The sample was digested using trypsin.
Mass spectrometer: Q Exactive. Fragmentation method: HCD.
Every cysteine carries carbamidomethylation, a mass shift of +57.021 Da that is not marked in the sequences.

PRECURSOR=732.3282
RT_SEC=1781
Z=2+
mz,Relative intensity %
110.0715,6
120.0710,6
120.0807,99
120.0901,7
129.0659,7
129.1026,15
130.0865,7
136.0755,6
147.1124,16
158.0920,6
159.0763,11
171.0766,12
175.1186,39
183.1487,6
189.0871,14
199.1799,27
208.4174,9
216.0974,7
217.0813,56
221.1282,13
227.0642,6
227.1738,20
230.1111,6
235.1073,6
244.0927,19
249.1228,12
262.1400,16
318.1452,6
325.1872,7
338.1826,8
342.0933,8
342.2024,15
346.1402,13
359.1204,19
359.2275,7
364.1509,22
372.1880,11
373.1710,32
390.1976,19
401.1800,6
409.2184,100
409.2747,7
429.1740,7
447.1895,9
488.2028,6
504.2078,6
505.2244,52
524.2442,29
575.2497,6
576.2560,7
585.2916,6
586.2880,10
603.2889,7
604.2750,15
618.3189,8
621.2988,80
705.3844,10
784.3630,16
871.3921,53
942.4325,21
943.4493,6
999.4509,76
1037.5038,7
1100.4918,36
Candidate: TDFTGASYPN(deam)AYR, confident
Mods: deamidation on N10; Chemical formula: C65H90N16O23; Precursor error: +3.7 ppm; Explained intensity: 64%; Measured neutral mass: 1462.642 Da
Matched peaks:
- 120.0807: imm F
- 129.0659: int. GA
- 136.0755: imm Y
- 158.0920: y1-NH3
- 159.0763: int. TG
- 175.1186: y1
- 189.0871: a2
- 216.0974: int. GAS
- 217.0813: b2
- 221.1282: int. FT-CO
- 230.1111: int. TGA
- 235.1073: int. AY
- 249.1228: int. FT
- 338.1826: y2
- 346.1402: b3-H2O
- 364.1509: b3
- 409.2184: y3
- 447.1895: b4-H2O
- 504.2078: b5-H2O
- 524.2442: y4
- 575.2497: b6-H2O
- 604.2750: y5-NH3
- 621.2988: y5
- 784.3630: y6
- 871.3921: y7
- 942.4325: y8
- 999.4509: y9
- 1100.4918: y10